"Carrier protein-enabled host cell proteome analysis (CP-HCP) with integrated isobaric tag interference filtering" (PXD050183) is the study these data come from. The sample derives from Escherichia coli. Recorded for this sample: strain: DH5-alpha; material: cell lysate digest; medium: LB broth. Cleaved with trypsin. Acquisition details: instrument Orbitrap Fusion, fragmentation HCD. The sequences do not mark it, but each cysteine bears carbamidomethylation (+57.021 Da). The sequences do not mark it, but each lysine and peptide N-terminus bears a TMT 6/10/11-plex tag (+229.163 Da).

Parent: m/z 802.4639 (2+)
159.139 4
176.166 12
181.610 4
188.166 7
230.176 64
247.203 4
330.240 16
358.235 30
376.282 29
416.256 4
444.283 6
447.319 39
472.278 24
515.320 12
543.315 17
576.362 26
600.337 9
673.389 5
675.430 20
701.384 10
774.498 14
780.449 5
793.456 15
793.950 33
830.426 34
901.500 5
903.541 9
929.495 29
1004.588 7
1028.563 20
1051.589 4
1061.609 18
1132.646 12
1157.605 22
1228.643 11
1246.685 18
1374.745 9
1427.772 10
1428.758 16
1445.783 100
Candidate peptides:
1) QNAGTEVVEAK - 0.99
Mods: only the fixed ones
Formula: C63[13C]8H120N16[15N]2O23
Calculated monoisotopic mass: 1602.8983 Da
Mass error: +9.3 ppm
Share of listed intensity explained: 67%
Bonds covered: 10 of 10
Protein match: Malate dehydrogenase (mdh, P61891)
Observed mass: 1602.913 Da
Cleavage: one end was not made by the enzyme
Labelled peaks:
mz,ion
330.240,a1
358.235,b1
376.282,y1
444.283,a2
447.319,y2
472.278,b2
515.320,a3
543.315,b3
576.362,y3
600.337,b4
673.389,a5
675.430,y4
701.384,b5
774.498,y5
793.456,precursor-H2O(2+)
793.950,precursor-NH3(2+)
830.426,b6
901.500,a7
903.541,y6
929.495,b7
1004.588,y7
1028.563,b8
1061.609,y8
1132.646,y9
1157.605,b9
1228.643,b10
1246.685,y10